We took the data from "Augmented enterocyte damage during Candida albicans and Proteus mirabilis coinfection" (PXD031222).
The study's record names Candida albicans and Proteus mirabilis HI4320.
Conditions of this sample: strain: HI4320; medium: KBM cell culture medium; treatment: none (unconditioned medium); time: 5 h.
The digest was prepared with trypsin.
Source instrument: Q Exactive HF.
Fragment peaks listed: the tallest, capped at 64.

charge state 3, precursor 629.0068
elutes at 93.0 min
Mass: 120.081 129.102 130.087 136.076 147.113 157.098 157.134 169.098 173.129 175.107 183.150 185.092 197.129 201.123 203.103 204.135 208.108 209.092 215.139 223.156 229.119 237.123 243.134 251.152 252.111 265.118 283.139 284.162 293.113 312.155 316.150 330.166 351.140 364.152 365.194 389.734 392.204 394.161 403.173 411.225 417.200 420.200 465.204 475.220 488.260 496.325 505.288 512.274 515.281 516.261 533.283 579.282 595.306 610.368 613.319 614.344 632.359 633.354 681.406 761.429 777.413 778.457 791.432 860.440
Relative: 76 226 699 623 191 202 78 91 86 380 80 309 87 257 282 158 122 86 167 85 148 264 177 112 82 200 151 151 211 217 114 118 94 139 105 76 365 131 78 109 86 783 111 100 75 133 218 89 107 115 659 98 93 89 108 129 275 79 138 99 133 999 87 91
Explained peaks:
m/z 778.457: y(7)
m/z 420.200: int(PANH)
m/z 130.087: y(1)-NH3
m/z 533.283: int(PANHI)
m/z 136.076: imm Y
m/z 175.107: a(2)
m/z 185.092: b(2)-H2O
m/z 203.103: b(2)
m/z 129.102: y(1)-H2O
m/z 312.155: int(DLT-H2O)
m/z 147.113: y(1)
m/z 283.139: int(PAN)
m/z 284.162: b(3)-H2O
m/z 364.152: int(YEA)
m/z 681.406: y(6)
m/z 496.325: y(4)
m/z 394.161: int(TYE)
m/z 330.166: int(DLT)
m/z 316.150: int(TVD)
m/z 411.225: int(EAIP)
m/z 613.319: b(6)-H2O
m/z 365.194: int(NHI)
m/z 761.429: y(7)-NH3
m/z 512.274: b(5)-H2O
m/z 610.368: y(5)
m/z 417.200: b(4)
m/z 389.734: y(7)++
Candidates:
- TTVDLTYEAIPANHIVK: fairly confident
Precursor error: -0.4 ppm | Source protein: Cytosol non-specific dipeptidase (pepD, B4EUU6) | Residues: 188-204 | Order not fixed by the main ion series: V3-D4, L5-I10, H14-V16